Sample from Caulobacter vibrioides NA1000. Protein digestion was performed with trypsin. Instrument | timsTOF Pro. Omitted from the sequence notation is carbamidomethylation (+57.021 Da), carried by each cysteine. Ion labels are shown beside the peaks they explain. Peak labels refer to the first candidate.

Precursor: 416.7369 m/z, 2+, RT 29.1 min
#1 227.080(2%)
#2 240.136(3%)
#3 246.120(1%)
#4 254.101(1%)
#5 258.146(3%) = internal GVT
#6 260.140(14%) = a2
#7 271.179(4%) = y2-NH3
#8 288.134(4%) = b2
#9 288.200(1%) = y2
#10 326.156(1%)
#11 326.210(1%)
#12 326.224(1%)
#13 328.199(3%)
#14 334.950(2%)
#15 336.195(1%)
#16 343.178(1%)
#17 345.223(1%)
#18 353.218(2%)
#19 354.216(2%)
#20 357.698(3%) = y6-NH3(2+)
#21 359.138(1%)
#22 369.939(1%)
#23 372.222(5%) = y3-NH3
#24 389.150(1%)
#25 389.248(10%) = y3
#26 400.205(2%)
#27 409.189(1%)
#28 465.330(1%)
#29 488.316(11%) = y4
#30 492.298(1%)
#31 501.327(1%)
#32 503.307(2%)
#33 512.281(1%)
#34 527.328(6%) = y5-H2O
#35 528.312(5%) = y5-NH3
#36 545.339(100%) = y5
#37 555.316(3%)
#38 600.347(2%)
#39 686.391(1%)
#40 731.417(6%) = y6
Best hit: TWGVTLR 99%
Modifications: none
Precursor mass error: -1.2 ppm
Intensity explained: 81%
Organism: Caulobacter vibrioides
Neutral mass: 831.459 Da
Order not fixed by the main ion series: L6-R7